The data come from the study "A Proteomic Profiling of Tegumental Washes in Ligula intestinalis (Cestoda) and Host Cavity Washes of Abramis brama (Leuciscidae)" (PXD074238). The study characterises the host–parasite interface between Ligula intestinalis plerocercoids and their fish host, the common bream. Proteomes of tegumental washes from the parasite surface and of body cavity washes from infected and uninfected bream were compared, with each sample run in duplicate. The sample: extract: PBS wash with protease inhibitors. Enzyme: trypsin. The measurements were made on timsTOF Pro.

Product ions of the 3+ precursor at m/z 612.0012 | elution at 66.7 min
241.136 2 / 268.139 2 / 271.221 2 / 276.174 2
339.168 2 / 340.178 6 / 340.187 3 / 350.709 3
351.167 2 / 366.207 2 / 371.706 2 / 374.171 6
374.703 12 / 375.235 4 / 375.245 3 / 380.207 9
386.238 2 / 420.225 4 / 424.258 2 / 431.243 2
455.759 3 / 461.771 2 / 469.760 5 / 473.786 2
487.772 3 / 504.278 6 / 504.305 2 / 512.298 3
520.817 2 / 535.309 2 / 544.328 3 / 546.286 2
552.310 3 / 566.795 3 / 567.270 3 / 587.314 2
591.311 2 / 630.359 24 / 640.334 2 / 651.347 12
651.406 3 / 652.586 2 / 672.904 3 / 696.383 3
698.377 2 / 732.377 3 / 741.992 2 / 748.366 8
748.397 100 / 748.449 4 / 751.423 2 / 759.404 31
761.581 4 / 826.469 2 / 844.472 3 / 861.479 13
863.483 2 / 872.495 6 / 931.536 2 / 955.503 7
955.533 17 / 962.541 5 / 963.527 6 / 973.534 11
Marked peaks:
276.174,b2+
340.187,internal PLE
374.171,internal PFE
374.703,y6++
375.235,y3+
380.207,b7++
420.225,b4+
431.243,y7++
504.278,y4+
535.309,b10-NH3++
630.359,b6+
651.347,y5+
748.397,y6+
751.423,y13++
759.404,b7+
844.472,y7-NH3+
861.479,y7+
872.495,b8+
955.533,b9-H2O+
962.541,y8+
973.534,b9+
Peptide candidates:
1. FKGSPLEITLPFELSR - almost certain, 99%
Modifications: none
Theoretical neutral mass: 1833.0036 Da
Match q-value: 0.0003
Precursor neutral mass: 1832.982 Da